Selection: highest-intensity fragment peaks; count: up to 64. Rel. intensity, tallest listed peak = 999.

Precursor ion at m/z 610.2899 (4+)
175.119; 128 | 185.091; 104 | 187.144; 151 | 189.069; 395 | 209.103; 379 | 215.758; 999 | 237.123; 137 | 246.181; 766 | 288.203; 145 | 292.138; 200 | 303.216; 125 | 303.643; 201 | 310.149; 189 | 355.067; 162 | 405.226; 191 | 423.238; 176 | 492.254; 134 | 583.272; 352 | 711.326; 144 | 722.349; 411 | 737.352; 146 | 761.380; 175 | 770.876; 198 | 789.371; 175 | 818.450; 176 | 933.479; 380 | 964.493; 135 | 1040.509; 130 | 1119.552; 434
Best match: AHTIC(cam)QTDQTYWDSLKEDVK
Reliability: 90%
Elemental formula: C105H160N28O37S; Theoretical neutral mass: 2437.1220 Da; Mass error: +3.5 ppm; Intensity explained: 46%; Bonds covered: 9 of 19; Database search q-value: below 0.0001; Source protein: UvrABC system protein C (uvrC, Q8CWX4); Species: Streptococcus mutans; Precursor neutral mass: 2437.130 Da; Order not shown by the fragments: A1-H2, T7-Y11, S14-D18, V19-K20
Marked peaks: {"246.181": "y2", "818.450": "y7", "933.479": "y8", "1119.552": "y9", "209.103": "b2", "310.149": "b3", "423.238": "b4", "583.272": "b5", "292.138": "b5^2", "711.326": "b6", "405.226": "b4-H2O"}

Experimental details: The sample was sourced from Streptococcus mutans serotype C. Protease used: trypsin. Data were collected on Q Exactive HF.